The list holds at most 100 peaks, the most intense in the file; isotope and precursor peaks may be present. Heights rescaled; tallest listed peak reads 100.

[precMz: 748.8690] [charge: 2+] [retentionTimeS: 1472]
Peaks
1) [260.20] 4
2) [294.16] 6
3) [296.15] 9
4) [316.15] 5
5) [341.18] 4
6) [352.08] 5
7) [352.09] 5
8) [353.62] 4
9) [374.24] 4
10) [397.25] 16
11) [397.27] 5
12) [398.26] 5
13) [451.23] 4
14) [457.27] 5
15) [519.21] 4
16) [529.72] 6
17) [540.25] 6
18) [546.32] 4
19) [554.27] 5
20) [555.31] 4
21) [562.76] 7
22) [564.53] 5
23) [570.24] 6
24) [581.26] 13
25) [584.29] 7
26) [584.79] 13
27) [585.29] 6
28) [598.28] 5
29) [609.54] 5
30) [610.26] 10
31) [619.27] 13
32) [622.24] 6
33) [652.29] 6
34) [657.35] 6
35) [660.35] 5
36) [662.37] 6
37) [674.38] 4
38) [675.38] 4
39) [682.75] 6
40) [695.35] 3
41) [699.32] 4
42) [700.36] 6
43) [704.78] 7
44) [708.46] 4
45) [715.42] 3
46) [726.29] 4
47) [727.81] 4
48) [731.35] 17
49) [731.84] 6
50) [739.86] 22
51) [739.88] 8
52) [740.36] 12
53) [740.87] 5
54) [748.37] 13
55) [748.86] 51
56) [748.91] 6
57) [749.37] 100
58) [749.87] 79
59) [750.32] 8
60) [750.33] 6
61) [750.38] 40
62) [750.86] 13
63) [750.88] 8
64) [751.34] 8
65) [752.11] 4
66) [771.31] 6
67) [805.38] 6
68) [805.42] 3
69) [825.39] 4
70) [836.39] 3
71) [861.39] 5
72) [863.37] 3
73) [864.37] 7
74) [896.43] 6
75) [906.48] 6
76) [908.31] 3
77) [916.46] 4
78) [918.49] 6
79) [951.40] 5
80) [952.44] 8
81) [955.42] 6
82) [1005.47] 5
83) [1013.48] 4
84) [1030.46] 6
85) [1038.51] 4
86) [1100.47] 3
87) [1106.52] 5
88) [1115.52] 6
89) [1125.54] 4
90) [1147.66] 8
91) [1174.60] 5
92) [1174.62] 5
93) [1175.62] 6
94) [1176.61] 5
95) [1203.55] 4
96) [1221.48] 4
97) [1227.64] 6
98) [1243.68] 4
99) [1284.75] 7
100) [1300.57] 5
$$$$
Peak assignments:
| m/z | ion |
|---|---|
| 748.86 | precursor++ |
| 739.86 | precursor-H2O++ |
| 397.25 | y3 |
| 581.26 | b5 |
| 619.27 | b10++ |
| 740.36 | precursor-H2O++ isotope |
| 610.26 | b10-H2O++ |
| 584.29 | y9++ |
| 652.29 | b6 |
| 398.26 | y3 isotope |
| 260.20 | y2 |
| 916.46 | y7 |
| 1013.48 | y8-NH3 |
| 1100.47 | b9 |
Leading candidate: ETVHNAFWDHLK (likely)
Neutral mass: 1495.723 Da
Further peaks fit a co-eluting peptide: HWQQLMQATQVK (2+, m/z 749.37): y3 374.24, y5 546.32, y6 674.38, y7 805.42, y8 918.49, b7 952.44, y10 1174.62

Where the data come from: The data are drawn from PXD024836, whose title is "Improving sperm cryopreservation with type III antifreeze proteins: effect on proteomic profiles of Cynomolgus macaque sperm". The study asks how antifreeze protein III (AFP III) protects cynomolgus macaque sperm during cryopreservation. Sperm proteomes of three groups were compared: fresh sperm, sperm frozen-thawed without AFP III, and sperm frozen-thawed with 0.1 µg/ml AFP III. Experimental condition: organism: Macaca fascicularis; material: sperm. Digestion of the proteins employed trypsin. For these measurements the instrument was timsTOF Pro.